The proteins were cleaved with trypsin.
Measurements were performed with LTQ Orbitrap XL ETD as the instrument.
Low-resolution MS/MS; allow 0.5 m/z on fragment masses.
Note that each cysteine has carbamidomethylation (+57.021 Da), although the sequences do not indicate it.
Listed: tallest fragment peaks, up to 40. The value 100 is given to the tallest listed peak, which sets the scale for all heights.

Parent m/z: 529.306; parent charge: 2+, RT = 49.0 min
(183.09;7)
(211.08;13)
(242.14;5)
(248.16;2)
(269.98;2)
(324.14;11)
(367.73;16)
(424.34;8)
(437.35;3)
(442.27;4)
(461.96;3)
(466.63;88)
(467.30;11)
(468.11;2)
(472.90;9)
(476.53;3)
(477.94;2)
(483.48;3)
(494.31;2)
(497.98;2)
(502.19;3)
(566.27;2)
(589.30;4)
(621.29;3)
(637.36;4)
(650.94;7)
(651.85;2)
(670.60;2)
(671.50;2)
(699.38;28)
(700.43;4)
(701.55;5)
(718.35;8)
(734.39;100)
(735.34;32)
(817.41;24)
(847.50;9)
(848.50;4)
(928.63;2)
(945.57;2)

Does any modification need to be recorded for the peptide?
None to report.

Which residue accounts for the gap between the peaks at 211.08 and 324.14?
Between the peaks lies a gap of 113.06, matching leucine or isoleucine (L/I), for which the residue mass is 113.08.

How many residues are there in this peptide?
Length: 9 residues.

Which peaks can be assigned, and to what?
* 437.35 = y3+ +YVR
* 566.27 = y4+ +E
* 637.36 = y5+ +A
* 734.39 = y6+ +P
* 367.73 = y6++
* 847.50 = y7+ +I
* 424.34 = y7++
* 472.90 = y8++ +P
* 211.08 = b2+ +LP
* 324.14 = b3+ +I
* 621.29 = b6+ +PAE
* 183.09 = a2+
* 735.34 = y6+ isotope
* 848.50 = y7+ isotope

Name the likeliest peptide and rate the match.
LPIPAEYVR, probability 99%

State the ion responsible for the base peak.
m/z 734.39 represents y6+, namely the last 6 residues (PAEYVR), charge 1+.

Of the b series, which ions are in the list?
b2, b3 and b6.

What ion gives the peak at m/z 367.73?
m/z 367.73 represents y6++, namely the last 6 residues (PAEYVR), charge 2+.